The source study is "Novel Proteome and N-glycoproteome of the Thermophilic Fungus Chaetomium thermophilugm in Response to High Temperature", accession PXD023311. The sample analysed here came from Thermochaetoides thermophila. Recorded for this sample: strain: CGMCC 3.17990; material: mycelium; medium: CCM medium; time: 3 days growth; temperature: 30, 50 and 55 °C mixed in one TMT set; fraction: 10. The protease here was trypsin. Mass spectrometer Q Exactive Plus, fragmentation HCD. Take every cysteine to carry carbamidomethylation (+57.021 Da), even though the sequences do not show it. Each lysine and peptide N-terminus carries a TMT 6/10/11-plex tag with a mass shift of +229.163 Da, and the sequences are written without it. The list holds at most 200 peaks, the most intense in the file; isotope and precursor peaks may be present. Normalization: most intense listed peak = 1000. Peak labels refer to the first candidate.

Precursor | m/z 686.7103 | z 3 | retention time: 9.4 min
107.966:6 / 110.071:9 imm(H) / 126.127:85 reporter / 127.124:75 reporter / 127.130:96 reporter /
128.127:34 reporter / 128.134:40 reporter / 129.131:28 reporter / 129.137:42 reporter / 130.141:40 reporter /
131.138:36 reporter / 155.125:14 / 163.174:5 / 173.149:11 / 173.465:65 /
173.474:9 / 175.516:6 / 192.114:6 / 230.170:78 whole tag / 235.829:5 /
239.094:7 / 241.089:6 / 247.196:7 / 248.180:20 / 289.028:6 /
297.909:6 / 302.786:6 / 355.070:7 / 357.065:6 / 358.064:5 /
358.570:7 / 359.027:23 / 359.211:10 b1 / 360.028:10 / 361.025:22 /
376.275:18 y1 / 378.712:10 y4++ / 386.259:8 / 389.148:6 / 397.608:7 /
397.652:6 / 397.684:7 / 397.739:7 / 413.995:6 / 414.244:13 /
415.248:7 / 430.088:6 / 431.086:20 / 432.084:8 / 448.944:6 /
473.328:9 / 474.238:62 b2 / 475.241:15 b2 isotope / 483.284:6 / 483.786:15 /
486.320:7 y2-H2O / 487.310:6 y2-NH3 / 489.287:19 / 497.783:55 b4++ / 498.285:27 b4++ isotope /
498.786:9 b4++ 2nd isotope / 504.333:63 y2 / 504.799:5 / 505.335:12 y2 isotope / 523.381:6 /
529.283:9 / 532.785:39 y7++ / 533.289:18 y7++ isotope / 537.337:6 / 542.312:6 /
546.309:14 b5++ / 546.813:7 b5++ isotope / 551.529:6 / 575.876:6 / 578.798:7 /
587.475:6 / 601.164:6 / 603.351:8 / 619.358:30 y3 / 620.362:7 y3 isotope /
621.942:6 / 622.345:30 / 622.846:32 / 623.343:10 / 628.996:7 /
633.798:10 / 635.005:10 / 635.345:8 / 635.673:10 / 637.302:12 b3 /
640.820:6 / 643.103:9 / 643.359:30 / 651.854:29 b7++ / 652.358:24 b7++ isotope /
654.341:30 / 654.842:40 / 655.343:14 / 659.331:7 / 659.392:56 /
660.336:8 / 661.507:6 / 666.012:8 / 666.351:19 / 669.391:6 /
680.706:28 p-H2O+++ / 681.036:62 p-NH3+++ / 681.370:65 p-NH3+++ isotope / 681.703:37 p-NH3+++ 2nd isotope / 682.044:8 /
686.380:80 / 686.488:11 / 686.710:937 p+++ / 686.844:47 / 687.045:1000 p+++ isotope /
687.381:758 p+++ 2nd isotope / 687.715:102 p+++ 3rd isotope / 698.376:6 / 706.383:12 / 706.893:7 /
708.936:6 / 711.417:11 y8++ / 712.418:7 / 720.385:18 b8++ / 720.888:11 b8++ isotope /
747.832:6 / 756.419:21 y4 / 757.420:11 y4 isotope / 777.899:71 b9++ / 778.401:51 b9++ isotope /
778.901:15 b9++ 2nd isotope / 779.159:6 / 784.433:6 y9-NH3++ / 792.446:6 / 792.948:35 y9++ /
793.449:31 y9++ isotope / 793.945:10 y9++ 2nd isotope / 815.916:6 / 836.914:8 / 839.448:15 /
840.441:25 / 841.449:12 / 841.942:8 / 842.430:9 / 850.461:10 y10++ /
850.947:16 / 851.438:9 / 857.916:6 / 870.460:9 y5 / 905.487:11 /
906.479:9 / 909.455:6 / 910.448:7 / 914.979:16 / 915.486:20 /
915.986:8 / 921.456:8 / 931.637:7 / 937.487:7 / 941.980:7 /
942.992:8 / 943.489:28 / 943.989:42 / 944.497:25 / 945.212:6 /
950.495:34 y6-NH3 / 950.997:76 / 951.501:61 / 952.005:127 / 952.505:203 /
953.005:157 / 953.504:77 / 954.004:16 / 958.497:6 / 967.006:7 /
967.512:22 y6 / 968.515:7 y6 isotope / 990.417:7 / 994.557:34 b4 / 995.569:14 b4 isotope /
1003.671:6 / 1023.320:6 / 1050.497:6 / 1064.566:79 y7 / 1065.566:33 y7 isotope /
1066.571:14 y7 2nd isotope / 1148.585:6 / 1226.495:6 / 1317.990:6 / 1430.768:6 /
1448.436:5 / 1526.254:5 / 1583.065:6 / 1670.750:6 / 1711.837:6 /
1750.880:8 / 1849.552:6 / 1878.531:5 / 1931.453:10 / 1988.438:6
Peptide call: EDYKPPNHDQK (confidence 0.99)
Modifications: only the fixed ones
Chemical formula: C83[13C]12H147N20[15N]3O27
Monoisotopic mass: 2057.1150 Da
Precursor mass error: -2.9 ppm
Matched intensity: 67%
Source protein: NDT80 domain-containing protein (CTHT_0065380, G0SG81)
Protein's organism: Chaetomium thermophilum
Neutral mass: 2057.109 Da